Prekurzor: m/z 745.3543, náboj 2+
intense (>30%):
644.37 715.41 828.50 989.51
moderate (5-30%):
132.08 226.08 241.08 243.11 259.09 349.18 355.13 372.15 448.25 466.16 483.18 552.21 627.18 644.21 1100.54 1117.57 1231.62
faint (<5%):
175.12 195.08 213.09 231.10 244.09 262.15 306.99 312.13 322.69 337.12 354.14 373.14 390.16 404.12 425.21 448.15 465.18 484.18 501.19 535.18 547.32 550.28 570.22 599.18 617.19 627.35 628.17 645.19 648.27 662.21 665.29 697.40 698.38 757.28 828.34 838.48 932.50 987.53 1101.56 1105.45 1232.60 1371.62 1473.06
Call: EENQ[+0.9840]C[+57.0215]IAPVVSSR
Conf.: very high
Modifications: deamidation on Q4 and carbamidomethylation on C5
Chemical formula: C60H100N18O24S
Precursor mass error: +4.2 ppm
Explained intensity: 65%
Backbone bonds with an ion: 10 of 12
Protein match: Basic helix-loop-helix ARNT-like protein 2 (BMAL2, Q8WYA1)
Precursor neutral mass: 1488.694 Da
Fragment annotation: 175.12 y(1), 226.08 int(EN-H2O), 231.10 a(2), 241.08 b(2)-H2O, 244.09 int(EN), 259.09 b(2), 262.15 y(2), 322.69 y(6)^2, 349.18 y(3), 355.13 b(3)-H2O, 373.14 b(3), 404.12 int(NQ[+0.9840]C[+57.0215]), 448.25 y(4), 547.32 y(5), 550.28 y(10)-H2O^2, 627.35 y(6)-NH3, 644.37 y(6), 645.19 b(5)-NH3, 662.21 b(5), 697.40 y(7)-H2O, 698.38 y(7)-NH3, 715.41 y(7), 757.28 b(6)-H2O, 828.50 y(8), 1100.54 y(10)-NH3, 1117.57 y(10), 1231.62 y(11)

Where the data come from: The sample originates from Homo sapiens. For digestion, trypsin was used. Fragmentation method: HCD.